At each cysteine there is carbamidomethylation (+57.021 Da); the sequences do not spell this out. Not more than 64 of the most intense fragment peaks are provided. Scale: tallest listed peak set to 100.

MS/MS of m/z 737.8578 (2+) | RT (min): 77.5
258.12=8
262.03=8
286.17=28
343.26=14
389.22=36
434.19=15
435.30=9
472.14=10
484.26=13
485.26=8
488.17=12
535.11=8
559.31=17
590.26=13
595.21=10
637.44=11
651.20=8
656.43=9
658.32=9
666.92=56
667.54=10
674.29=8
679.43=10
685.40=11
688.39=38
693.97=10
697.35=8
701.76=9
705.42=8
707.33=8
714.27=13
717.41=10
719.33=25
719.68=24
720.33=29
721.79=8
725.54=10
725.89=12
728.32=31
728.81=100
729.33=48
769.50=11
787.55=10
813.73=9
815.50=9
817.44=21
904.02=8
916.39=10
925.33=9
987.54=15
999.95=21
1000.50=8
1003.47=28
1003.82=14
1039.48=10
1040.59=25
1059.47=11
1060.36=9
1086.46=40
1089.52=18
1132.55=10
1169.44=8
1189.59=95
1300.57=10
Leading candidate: VWGEGEEEAVTLR
Confidence: 99%
Modified residues: none | Mass error: -6.0 ppm | Intensity explained: 43% | Backbone bonds with an ion: 9 of 12 | Protein match: UBA domain-containing protein (AB1Y20_000112, A0AB34K7I9) | Observed mass: 1473.701 Da | Residues whose order the peaks leave open: V1-W2, G5-E6, T11-L12
Fragment ions: 258.12 a2 | 286.17 b2 | 343.26 b3 | 389.22 y3 | 472.14 b4 | 559.31 y5 | 658.32 b6 | 688.39 y6 | 728.81 precursor-H2O^2 | 817.44 y7 | 916.39 b8 | 987.54 b9 | 1003.47 y9 | 1086.46 b10 | 1132.55 y10 | 1169.44 b11-H2O | 1189.59 y11 | 1300.57 b12

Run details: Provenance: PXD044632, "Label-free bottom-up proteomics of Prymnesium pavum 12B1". Sample from Prymnesium parvum. Sample conditions: strain: 12B1; material: lyophilized cell pellet; extract: tryptic peptides (urea/SDS lysate). Proteins were cut into peptides with trypsin. Run on Orbitrap Fusion, fragmented with CID. Fragment m/z values are accurate only to about 0.5.